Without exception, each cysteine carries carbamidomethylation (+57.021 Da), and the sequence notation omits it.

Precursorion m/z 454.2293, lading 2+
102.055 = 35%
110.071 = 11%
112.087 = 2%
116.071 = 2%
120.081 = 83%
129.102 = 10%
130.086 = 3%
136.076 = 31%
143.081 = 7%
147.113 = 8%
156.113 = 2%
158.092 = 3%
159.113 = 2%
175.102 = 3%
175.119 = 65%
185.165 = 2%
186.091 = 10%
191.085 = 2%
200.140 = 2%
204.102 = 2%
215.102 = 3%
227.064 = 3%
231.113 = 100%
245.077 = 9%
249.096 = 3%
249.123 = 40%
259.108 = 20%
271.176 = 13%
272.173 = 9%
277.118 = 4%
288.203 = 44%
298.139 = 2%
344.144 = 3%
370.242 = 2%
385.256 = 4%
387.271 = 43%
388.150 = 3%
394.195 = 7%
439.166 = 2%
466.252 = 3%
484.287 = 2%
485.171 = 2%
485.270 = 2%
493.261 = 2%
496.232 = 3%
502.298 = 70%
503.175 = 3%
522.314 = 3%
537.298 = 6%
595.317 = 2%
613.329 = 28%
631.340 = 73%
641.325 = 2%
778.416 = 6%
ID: EFEDVIR, probability 99%
Mods: none; Precursor mass error: -0.7 ppm; Bond coverage: 6 of 6; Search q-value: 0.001; Residues the ladder does not order: none
Matched peaks: imm. F (120.081), y5 (631.340), y4 (502.298), y1 (175.119), y2 (288.203), y3 (387.271), a2 (249.123), a1 (102.055), y5-H2O (613.329), b2-H2O (259.108), y2-NH3 (271.176), internal-ED (245.077), y6 (778.416), b2 (277.118), b4-H2O (503.175), internal-ED-H2O (227.064), internal-EDV (344.144), y1-NH3 (158.092), b3-H2O (388.150), internal-DV (215.102), y4-NH3 (485.270), y3-NH3 (370.242), y4-H2O (484.287), imm. R-NH3 (112.087)

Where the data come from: Digestion of the proteins employed trypsin. Data were collected on Q Exactive.